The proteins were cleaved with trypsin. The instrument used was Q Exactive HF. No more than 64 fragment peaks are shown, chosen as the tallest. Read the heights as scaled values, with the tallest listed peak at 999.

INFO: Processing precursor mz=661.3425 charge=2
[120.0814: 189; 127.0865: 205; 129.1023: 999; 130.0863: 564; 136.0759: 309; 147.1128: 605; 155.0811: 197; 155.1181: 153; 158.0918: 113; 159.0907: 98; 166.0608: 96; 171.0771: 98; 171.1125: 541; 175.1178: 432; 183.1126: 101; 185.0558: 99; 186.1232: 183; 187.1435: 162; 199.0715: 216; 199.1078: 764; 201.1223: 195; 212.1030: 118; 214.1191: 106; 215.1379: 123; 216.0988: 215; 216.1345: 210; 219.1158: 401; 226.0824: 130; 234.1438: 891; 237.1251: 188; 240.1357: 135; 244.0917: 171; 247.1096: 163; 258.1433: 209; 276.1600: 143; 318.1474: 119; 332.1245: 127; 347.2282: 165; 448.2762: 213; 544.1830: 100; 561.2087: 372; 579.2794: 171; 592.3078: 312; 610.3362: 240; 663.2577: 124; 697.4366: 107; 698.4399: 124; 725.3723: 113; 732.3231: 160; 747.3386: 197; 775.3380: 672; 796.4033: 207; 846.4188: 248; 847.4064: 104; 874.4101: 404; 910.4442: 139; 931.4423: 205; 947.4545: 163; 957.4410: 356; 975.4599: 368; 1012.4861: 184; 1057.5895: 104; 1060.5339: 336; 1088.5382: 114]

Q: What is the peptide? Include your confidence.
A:
  RC[+57.0215]EDTLVTLSK (0.99)

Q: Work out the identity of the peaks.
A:
- y1-H2O+, 129.1023
- y2+, 234.1438
- b6+, 775.3380
- y1+, 147.1128
- y1-NH3+, 130.0863
- b7+, 874.4101
- b4+, 561.2087
- b8+, 975.4599
- b8-H2O+, 957.4410
- a7+, 846.4188
- y4+, 448.2762
- y2-H2O+, 216.1345
- b10-H2O++, 579.2794
- y3+, 347.2282
- a8+, 947.4545
- b9+, 1088.5382
- b4-NH3+, 544.1830

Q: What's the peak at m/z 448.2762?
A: At m/z 448.2762: y4+, corresponding to the last 4 residues (TLSK), charge 1+.

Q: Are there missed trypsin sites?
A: 1; cleavage was missed after R1.